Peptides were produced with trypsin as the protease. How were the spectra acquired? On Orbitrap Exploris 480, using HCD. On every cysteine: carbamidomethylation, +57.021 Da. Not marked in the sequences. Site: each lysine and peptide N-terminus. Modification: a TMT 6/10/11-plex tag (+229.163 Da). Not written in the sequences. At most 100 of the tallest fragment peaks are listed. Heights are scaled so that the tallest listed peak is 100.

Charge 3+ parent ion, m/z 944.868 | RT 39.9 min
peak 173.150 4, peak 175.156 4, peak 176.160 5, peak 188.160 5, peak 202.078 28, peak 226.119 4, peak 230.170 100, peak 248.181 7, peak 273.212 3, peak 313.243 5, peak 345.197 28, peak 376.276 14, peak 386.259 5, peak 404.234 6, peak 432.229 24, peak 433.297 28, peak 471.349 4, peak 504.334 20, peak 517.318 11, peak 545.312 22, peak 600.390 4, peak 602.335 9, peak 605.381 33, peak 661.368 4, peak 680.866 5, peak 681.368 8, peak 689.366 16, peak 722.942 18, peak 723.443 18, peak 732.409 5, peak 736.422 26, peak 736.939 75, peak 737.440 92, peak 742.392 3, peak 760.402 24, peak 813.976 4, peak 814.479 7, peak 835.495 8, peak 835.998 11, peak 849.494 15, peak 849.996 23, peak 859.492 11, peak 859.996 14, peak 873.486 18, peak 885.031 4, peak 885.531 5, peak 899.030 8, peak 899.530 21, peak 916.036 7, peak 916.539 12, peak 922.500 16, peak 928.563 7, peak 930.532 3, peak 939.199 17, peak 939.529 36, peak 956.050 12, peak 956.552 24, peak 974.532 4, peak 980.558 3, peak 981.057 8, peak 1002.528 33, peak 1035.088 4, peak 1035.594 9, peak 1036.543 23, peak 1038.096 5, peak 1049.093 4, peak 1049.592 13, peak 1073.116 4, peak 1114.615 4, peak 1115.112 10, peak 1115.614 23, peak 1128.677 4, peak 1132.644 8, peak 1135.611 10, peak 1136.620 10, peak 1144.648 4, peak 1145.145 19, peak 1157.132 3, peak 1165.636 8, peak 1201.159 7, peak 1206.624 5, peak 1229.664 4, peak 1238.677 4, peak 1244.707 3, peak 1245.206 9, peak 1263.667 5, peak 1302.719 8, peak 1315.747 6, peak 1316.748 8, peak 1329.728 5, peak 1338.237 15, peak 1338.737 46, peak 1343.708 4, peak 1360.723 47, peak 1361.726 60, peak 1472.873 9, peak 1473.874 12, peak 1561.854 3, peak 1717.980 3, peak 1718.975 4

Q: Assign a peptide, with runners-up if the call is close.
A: DSIGSAIEIKPGAVNWMTAGK [90%] / DSIGSALEIKPGAVNWMTAGK [10%]

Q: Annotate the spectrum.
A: {"int PGA": 226.12, "tag ion": 230.17, "b(1)": 345.20, "y(1)": 376.28, "a(2)": 404.23, "b(2)": 432.23, "y(2)": 433.30, "int IK": 471.35, "y(3)": 504.33, "a(3)": 517.32, "b(3)": 545.31, "int EIK": 600.39, "b(4)": 602.34, "y(4)": 605.38, "a(5)": 661.37, "y(11)^2": 680.87, "y(11)^2 isotope": 681.37, "b(5)": 689.37, "a(6)": 732.41, "y(5)": 736.42, "b(10)^2": 736.94, "b(10)^2 isotope": 737.44, "b(6)-H2O": 742.39, "b(6)": 760.40, "b(12)^2": 813.98, "b(12)^2 isotope": 814.48, "b(13)^2": 849.49, "b(13)^2 isotope": 850.00, "y(12)^2": 859.49, "y(12)^2 isotope": 860.00, "b(7)": 873.49, "b(14)^2": 899.03, "y(13)^2": 916.04, "y(13)^2 isotope": 916.54, "y(6)": 922.50, "precursor-NH3^3": 939.20, "precursor-NH3^3 isotope": 939.53, "b(15)^2": 956.05, "b(15)^2 isotope": 956.55, "a(8)": 974.53, "y(14)^2": 980.56, "b(8)": 1002.53, "y(7)": 1036.54, "b(16)^2": 1049.09, "b(17)^2": 1114.62, "b(17)^2 isotope": 1115.11, "b(9)": 1115.61, "y(8)": 1135.61, "y(8) isotope": 1136.62, "y(18)^2": 1144.65, "y(20)^2": 1244.71, "y(10)": 1263.67, "y(11)-NH3": 1343.71, "y(11)": 1360.72, "y(11) isotope": 1361.73, "b(10)": 1472.87, "b(10) isotope": 1473.87, "y(12)": 1717.98, "y(12) isotope": 1718.98}